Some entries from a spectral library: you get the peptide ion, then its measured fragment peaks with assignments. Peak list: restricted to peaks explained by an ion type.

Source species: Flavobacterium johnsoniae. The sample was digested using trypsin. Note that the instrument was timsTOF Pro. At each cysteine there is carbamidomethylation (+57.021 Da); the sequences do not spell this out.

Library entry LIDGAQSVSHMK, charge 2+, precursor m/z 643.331
227.18 11 b2
278.15 11 y2
342.20 6 b3
472.73 9 y9²⁺
484.23 6 y4-H2O
502.24 30 y4
530.26 9 y10²⁺
586.79 10 y11²⁺
601.31 6 y5
634.34 12 p-H2O²⁺
688.35 34 y6
799.37 22 y7-NH3
816.41 21 y7
887.44 16 y8
944.47 30 y9
1041.49 29 y10-H2O
1042.45 12 y10-NH3
1059.48 100 y10
1172.58 7 y11
1285.65 86 p
Confidence: 99%

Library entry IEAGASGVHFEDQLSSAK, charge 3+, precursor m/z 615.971
215.14 9 a2
329.15 5 EAGA internal
581.29 16 y10²⁺
633.35 3 y6
662.30 5 b13-H2O²⁺
671.30 4 b13²⁺
685.35 5 b8
693.85 4 y13-H2O²⁺
702.85 20 y13²⁺
738.36 3 y14²⁺
766.88 8 y15²⁺
793.39 11 y16-H2O²⁺
858.41 8 y17-NH3²⁺
877.43 5 y8
1024.50 15 y9
1161.56 3 y10
1603.77 100 y16
1732.82 77 y17
Confidence: 99%

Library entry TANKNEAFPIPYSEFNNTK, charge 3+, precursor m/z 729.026
462.20 1 NEAF internal
476.24 1 y4
623.31 2 y5
655.32 5 y11²⁺
658.32 4 b6
752.35 1 y6
839.39 9 y7
846.90 1 b15-NH3²⁺
858.41 6 b8-H2O
876.42 29 b8
945.48 5 a9
956.45 7 b9-NH3
973.47 22 b9
1002.45 4 y8
1081.49 4 y9-H2O
1086.56 21 b10
1099.50 100 y9
Confidence: 99%

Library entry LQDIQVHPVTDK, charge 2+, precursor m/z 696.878
225.12 10 b2-NH3
242.15 22 b2
357.18 69 b3
363.19 34 y3
456.25 11 DIQV internal
462.26 22 y4
470.26 26 b4
485.24 18 QDIQ internal
518.79 14 y9²⁺
559.31 100 y5
581.28 11 b5-NH3
631.33 12 y11-H2O²⁺
640.33 56 y11²⁺
678.35 26 y6-H2O
688.37 43 p-NH3²⁺
795.44 44 y7
806.46 12 a7
834.45 54 b7
923.50 15 y8
1030.56 12 b9
1036.57 30 y9
1151.60 50 y10
1152.60 55 y10 13C
Confidence: 99%